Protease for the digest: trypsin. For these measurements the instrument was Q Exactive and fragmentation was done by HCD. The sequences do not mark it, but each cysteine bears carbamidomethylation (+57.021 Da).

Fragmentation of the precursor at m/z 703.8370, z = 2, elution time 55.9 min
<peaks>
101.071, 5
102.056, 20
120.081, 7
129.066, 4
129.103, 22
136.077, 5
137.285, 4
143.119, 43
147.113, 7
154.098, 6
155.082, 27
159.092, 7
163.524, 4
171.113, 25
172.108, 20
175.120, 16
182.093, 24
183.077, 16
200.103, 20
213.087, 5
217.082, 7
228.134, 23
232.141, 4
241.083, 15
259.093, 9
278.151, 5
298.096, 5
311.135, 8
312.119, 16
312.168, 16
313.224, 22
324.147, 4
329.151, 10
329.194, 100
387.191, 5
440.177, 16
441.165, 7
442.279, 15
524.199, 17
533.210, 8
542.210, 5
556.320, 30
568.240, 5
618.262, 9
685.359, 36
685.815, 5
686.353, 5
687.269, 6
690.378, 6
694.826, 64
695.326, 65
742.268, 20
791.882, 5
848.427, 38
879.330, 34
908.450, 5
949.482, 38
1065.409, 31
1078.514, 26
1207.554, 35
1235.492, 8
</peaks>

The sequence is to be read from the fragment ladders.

The precursor at m/z 703.8370 with charge 2+ has a neutral mass of 1405.659 Da.

y ions, from the C-terminus, starting at water plus a proton (19.018):
y1 175.120: +156.102 = R
y2 232.141: +57.021 = G
y3 329.194: +97.053 = P
y4 442.279: +113.085 = L/I
y5 556.320: +114.041 = N
y6 685.359: +129.039 = E
y7 848.427: +163.068 = Y
y8 949.482: +101.055 = T
y9 1078.514: +129.032 = E
y10 1207.554: +129.040 = E
Remainder from the last y ion to MH+: 199.11 = a mass that would fit A + K, or A + Q

b fragments, read from the N-terminus, starting with one proton (1.007):
b2 200.103: +199.096 = a mass that would fit A + Q
b3 329.151: +129.048 = E

That gives [gap 199.096]EETYENLPGR; these steps do not settle the rest. L is written for L/I.

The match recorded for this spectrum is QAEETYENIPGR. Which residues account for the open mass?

The gap of 199.096 is QA, calculated 199.096.
Peptide mass: 1405.647 Da (calculated).

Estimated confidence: 0.99
Peak assignments:
y3: 329.194
prec-NH3++: 695.326
prec-H2O++: 694.826
y8: 949.482
y7: 848.427
y6: 685.359
y10: 1207.554
y5: 556.320
int(PG): 155.082
y9: 1078.514
b2-H2O: 182.093
a2: 172.108
b2: 200.103
immonium E: 102.056
b4-H2O: 440.177
b3-NH3: 312.119
b2-NH3: 183.077
y1: 175.120
y3-NH3: 312.168
int(EE-H2O): 241.083
y4: 442.279
b3: 329.151
int(EE): 259.093
b3-H2O: 311.135
b4-NH3: 441.165
immonium Y: 136.077
a1: 101.071
b5-NH3: 542.210
y2: 232.141
Probable co-eluting peptide: AVGIWHCGSCMK, charge 2, m/z 703.32; its peaks: y1 147.113, b2 171.113, b3 228.134, y6 742.268, y7 879.330, y8 1065.409